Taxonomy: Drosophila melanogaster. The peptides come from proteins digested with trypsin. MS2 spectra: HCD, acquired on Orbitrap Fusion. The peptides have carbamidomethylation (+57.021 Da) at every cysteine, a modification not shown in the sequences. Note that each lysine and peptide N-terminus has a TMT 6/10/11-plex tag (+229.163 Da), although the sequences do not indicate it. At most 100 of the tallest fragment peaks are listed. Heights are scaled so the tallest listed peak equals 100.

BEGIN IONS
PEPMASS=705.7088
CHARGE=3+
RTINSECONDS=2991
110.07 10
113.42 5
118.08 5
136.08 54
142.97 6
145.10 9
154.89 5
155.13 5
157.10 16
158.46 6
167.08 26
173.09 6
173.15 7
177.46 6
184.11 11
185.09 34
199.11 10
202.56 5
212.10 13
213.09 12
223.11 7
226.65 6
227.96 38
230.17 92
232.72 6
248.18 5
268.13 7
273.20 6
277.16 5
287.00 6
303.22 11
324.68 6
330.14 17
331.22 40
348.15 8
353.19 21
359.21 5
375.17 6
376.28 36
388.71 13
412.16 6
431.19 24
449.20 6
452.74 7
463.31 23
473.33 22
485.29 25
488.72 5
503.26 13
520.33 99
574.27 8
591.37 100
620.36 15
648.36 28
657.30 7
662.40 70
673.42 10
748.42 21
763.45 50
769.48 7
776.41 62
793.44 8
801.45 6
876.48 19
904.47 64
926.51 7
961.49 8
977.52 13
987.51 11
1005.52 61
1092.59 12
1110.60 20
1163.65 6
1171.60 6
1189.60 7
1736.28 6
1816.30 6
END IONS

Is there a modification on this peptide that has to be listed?
No modifications to list.

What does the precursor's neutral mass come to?
2114.105 Da, which is the difference m/z − 1.00728 multiplied by 3.

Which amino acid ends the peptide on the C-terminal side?
It is lysine (K).

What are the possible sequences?
TPGYGAQTPSYTAAGSK
ID confidence: 0.99

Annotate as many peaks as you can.
| m/z | ion |
|---|---|
| 136.08 | immonium Y |
| 145.10 | TA-CO internal |
| 157.10 | PS-CO internal |
| 167.08 | PS-H2O internal |
| 173.09 | TA internal |
| 185.09 | PS internal |
| 199.11 | TP internal |
| 230.17 | tag ion |
| 303.22 | a1 |
| 330.14 | PSY-H2O internal |
| 331.22 | b1 |
| 348.15 | PSY internal |
| 375.17 | PGYG internal |
| 376.28 | y1 |
| 449.20 | TPSY internal |
| 463.31 | y2 |
| 485.29 | b3 |
| 520.33 | y3 |
| 574.27 | PGYGAQ internal |
| 591.37 | y4 |
| 620.36 | a4 |
| 648.36 | b4 |
| 662.40 | y5 |
| 748.42 | a6 |
| 763.45 | y6 |
| 776.41 | b6 |
| 876.48 | a7 |
| 904.47 | b7 |
| 926.51 | y7 |
| 977.52 | a8 |
| 987.51 | b8-H2O |
| 1005.52 | b8 |
| 1092.59 | y9-H2O |
| 1110.60 | y9 |
| 1171.60 | b10-H2O |
| 1189.60 | b10 |

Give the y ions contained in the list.
y1, y2, y3, y4, y5, y6, y7 and y9.